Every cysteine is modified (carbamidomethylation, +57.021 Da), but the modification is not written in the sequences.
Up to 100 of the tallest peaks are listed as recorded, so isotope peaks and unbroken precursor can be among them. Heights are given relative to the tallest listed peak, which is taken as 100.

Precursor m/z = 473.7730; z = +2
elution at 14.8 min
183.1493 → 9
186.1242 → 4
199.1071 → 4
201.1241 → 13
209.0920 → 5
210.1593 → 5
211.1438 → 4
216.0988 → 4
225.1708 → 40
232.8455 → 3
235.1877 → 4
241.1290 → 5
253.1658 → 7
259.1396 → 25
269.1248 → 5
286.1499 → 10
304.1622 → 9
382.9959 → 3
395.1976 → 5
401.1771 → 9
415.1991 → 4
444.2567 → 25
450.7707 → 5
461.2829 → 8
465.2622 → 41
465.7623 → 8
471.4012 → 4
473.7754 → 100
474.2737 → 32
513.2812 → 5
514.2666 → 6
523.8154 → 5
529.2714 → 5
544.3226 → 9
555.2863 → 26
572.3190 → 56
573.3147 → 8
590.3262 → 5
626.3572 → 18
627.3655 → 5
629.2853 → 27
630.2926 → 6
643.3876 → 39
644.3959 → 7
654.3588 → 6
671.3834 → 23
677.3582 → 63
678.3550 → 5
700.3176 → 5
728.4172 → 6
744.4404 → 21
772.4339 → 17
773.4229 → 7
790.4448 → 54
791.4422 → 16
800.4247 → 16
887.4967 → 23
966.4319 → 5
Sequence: RLSSQVTR
Assignment confidence: 90%
Mods: none | Molecular formula: C38H71N15O13 | Precursor error: -4.4 ppm | Bonds covered: 7 of 7 | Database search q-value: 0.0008 | From protein: Centrosomal protein of 97 kDa (LMXM_29_3640, E9B1D8) | Protein positions: 378-385 | Taxon: Leishmania mexicana | Observed mass: 945.531 Da | Stretches of unproven order: none
What each peak is:
int. LS: 201.1241
int. SQ: 216.0988
b2-NH3: 253.1658
y2-NH3: 259.1396
b4: 444.2567
parent-NH3++: 465.2622
parent-NH3++ iso1: 465.7623
parent++: 473.7754
parent++ iso1: 474.2737
a5: 544.3226
b5-NH3: 555.2863
b5: 572.3190
y5: 590.3262
a6: 643.3876
a6 iso1: 644.3959
b6-NH3: 654.3588
b6: 671.3834
y6: 677.3582
a7: 744.4404
b7: 772.4339
y7-NH3: 773.4229
y7: 790.4448
y7 iso1: 791.4422

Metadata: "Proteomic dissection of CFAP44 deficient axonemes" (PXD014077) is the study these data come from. Sample organism: Leishmania mexicana MHOM/GT/2001/U1103. Sample details: strain: MHOM/GT/2001/U1103 Cas9 T7; material: flagellar skeletons (axonemes) of promastigotes; genotype: parental (Cas9 T7); extract: detergent- and salt-insoluble flagellar skeleton fraction. Digestion was done with trypsin. Instrument: Q Exactive; fragmentation: HCD.